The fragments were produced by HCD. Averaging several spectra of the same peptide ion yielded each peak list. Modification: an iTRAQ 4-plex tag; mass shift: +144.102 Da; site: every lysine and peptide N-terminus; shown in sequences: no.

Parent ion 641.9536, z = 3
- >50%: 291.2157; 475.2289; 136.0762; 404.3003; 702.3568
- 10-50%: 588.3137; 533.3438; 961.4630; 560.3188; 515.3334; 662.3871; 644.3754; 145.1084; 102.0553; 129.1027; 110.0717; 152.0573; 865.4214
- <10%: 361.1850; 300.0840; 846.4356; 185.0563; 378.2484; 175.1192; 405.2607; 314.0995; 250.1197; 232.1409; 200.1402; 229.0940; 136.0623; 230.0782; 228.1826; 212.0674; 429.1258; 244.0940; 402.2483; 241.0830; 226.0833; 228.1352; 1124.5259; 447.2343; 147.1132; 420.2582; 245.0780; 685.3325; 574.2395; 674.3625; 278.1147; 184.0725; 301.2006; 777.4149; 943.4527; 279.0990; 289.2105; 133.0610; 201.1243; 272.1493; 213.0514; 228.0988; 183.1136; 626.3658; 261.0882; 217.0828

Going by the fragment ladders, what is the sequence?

The precursor at m/z 641.9536, charge 3+, has a neutral mass of 1922.839 Da.

From a start of water plus a proton (19.018), the y ions read from the C-terminal end:
y1 291.2157: +272.1979 = K(+144.10)
y2 404.3003: +113.0846 = L/I
y3 533.3438: +129.0435 = E
y4 662.3871: +129.0433 = E
y5 777.4149: +115.0278 = D
Remaining mass between the last y ion and MH+: 1146.43 = a gap, left open

b ions, from the N-terminus, starting at a proton (1.007):
b1 232.1409: +231.1336 = S with the terminal +144.10
b2 361.1850: +129.0441 = E
b3 475.2289: +114.0439 = N
b4 588.3137: +113.0848 = L/I
b5 702.3568: +114.0431 = N
b6 865.4214: +163.0646 = Y

b 865.4214 plus y 777.4149 differs from the neutral mass plus two protons by 282.02 = a gap, left open

Result: SENLNY[282.02 Da]DEELK, incomplete where a mass is shown. Each L may be isoleucine.

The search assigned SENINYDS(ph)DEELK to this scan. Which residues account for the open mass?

282.02 Da is DS(ph), whose residues add up to 282.025.
Peptide mass: 1922.839 Da (calculated).

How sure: very strong, 99%
Explained peaks: 291.2157 is y1, 475.2289 is b3, 136.0762 is imm Y, 404.3003 is y2, 702.3568 is b5, 588.3137 is b4, 533.3438 is y3, 961.4630 is y7-98, 560.3188 is a4, 515.3334 is y3-18, 662.3871 is y4, 644.3754 is y4-18, 145.1084 is whole tag, 102.0553 is imm E, 865.4214 is b6, 361.1850 is b2, 846.4356 is y6-98, 250.1197 is internal NY-28, 232.1409 is b1, 200.1402 is internal NI-28, 244.0940 is internal EN, 226.0833 is internal EN-18, 228.1352 is internal NI, 1124.5259 is y8-98, 447.2343 is a3, 245.0780 is internal DE, 685.3325 is b5-17, 674.3625 is a5, 278.1147 is internal NY, 777.4149 is y5, 279.0990 is internal YD, 217.0828 is internal DE-28